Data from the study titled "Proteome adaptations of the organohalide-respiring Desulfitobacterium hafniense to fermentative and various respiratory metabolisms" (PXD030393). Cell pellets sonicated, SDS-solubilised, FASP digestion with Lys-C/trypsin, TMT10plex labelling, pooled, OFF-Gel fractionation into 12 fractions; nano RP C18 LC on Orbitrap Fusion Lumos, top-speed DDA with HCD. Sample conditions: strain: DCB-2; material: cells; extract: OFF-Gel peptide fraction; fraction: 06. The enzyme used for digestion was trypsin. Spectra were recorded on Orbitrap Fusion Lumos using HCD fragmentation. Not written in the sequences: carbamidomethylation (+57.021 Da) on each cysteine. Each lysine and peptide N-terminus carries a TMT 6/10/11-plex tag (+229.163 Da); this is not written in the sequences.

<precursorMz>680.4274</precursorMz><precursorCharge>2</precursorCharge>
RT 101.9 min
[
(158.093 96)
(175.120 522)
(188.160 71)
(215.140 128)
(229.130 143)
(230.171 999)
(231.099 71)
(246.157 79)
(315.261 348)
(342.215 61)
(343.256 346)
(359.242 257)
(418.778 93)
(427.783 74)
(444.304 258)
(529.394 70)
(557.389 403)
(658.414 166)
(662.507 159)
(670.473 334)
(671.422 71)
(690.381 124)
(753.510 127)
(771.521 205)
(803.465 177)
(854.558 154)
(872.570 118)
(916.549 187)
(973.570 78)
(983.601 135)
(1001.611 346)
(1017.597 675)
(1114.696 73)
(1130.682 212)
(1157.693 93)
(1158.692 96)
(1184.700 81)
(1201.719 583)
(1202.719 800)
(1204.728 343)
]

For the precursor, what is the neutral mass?
1358.840 Da, the result of (m/z minus 1.00728) times 2.

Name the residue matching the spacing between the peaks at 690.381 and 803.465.
The gap equals 113.084 and corresponds to leucine or isoleucine (L/I), which has a residue mass of 113.084.

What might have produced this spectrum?
ITLLTTEIAR [99%]

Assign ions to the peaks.
158.093 [y1-NH3], 175.120 [y1], 215.140 [internal TL], 229.130 [y2-NH3], 230.171 [whole tag], 231.099 [internal TE], 246.157 [y2], 315.261 [a1], 342.215 [y3-NH3], 343.256 [b1], 359.242 [y3], 444.304 [b2], 529.394 [a3], 557.389 [b3], 670.473 [b4], 671.422 [prec-H2O^2], 690.381 [y6], 753.510 [b5-H2O], 771.521 [b5], 803.465 [y7], 854.558 [b6-H2O], 872.570 [b6], 916.549 [y8], 983.601 [b7-H2O], 1001.611 [b7], 1017.597 [y9], 1114.696 [b8]